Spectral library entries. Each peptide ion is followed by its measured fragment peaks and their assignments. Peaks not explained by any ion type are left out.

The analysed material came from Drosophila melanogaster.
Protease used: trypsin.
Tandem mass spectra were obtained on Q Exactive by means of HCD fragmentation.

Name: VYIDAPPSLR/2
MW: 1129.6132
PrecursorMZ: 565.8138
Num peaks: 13
86.097 70 imm(L/I)
136.076 100 imm(Y)
175.119 9 y1
235.144 47 a2
263.138 25 b2
285.173 4 y5(2+)
392.181 3 YID internal
472.289 8 y4
552.314 18 y5-NH3
569.339 29 y5
640.377 35 y6
755.402 25 y7
868.489 17 y8
Reliability: almost certain, 99%

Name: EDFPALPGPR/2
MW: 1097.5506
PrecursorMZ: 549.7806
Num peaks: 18
84.045 17 imm(E-H2O)
86.097 91 imm(L/I)
102.055 9 a1
120.081 100 imm(F)
158.092 4 y1-NH3
175.118 14 y1
217.080 5 a2
227.066 9 b2-H2O
245.076 19 b2
282.180 5 PAL internal
354.213 9 y7(2+)
365.218 15 LPGP internal
409.221 4 y4-NH3
426.245 34 y4
471.188 4 b4-H2O
539.325 7 y5
610.365 10 y6
707.418 31 y7
Reliability: almost certain, 98%

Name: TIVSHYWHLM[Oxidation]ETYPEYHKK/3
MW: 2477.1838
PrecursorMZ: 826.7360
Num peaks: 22
187.144 100 a2
215.139 48 b2
275.207 16 y2
324.167 7 VSH internal
388.158 10 SHY internal
412.266 16 y3
512.753 13 b8(2+)
569.292 9 b9(2+)
575.330 12 y4
655.320 13 PEYHK internal
722.336 7 y16(3+)
748.855 9 b12-H2O(2+)
801.424 40 y6
889.420 9 y13(2+)
964.486 13 y7
1024.491 8 b8
1065.539 11 y8
1083.000 10 y16(2+)
1132.530 17 y17(2+)
1194.578 7 y9
1341.619 8 y10
1390.693 9 y11-CH4SO
Reliability: almost certain, 99%

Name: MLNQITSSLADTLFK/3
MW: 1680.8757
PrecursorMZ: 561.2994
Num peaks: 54
120.081 11 imm(F)
129.102 11 y1-H2O
130.086 8 y1-NH3
147.113 15 y1
161.092 3 TS-CO internal
171.076 5 TS-H2O internal
173.129 17 SL-CO internal
187.071 3 AD internal
187.144 6 IT-CO internal
189.087 4 TS internal
197.129 4 IT-H2O internal
199.071 3 DT-H2O internal
201.124 5 SL internal
214.155 3 QI-CO internal
215.139 8 IT internal
217.082 4 DT internal
217.137 54 a2
228.134 7 LN internal
242.149 3 QI internal
243.109 46 NQ internal
245.132 19 b2
270.108 12 ADT-H2O internal
276.170 7 y2-H2O
288.119 22 ADT internal
294.181 52 y2
300.156 3 LAD internal
312.154 11 DTL-H2O internal
330.165 6 DTL internal
356.193 30 LNQ internal
359.174 15 b3
401.202 13 LADT internal
407.268 15 y3
457.241 9 NQIT internal
469.280 4 LNQI internal
470.211 9 b4-NH3
487.233 51 b4
508.313 33 y4
555.298 7 precursor-H2O(3+)
572.326 7 a5
583.294 8 b5-NH3
600.317 22 b5
605.326 4 y5-H2O
623.340 39 y5
683.353 3 b6-H2O
694.376 100 y6
701.364 4 b6
770.386 3 b7-H2O
807.461 26 y7
857.415 3 b8-H2O
875.427 3 b8
894.492 18 y8
963.515 4 y9-H2O
981.525 24 y9
1082.575 12 y10
Reliability: almost certain, 99%

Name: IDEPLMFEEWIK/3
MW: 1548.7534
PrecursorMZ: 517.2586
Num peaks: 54
120.081 100 imm(F)
129.102 10 y1-H2O
130.086 13 y1-NH3
147.113 22 y1
159.091 33 imm(W)
183.149 30 PL-CO internal
201.123 10 a2
209.092 6 EP-H2O internal
211.144 28 PL internal
217.081 3 DE-CO internal
217.134 5 LM-CO internal
227.102 24 EP internal
229.118 33 b2
241.082 3 EE-H2O internal
242.186 3 y2-H2O
245.076 12 DE internal
245.130 4 LM internal
249.123 15 FE-CO internal
259.092 10 EE internal
260.196 20 y2
272.175 13 WI-CO internal
277.117 26 FE internal
288.134 5 EW-CO internal
298.119 6 EW-H2O internal
300.169 4 WI internal
316.128 13 EW internal
324.118 4 DEP-H2O internal
340.149 3 b3-H2O
342.129 39 DEP internal
342.185 7 PLM internal
358.160 21 b3
388.148 2 FEE-H2O internal
406.160 30 FEE internal
408.159 4 MFE internal
411.202 6 EWI-H2O internal
426.222 16 y6(2+)
427.160 9 EEW-H2O internal
429.214 3 EWI internal
437.206 10 b4-H2O
445.170 18 EEW internal
446.275 23 y3
455.212 42 b4
537.199 4 MFEE internal
540.305 14 a5
557.308 10 y4-H2O
558.257 4 EEWI internal
568.298 21 b5
575.316 30 y4
592.237 16 FEEW internal
686.348 12 y5-H2O
704.360 47 y5
851.428 56 y6
982.470 12 y7
1095.562 3 y8
Reliability: almost certain, 99%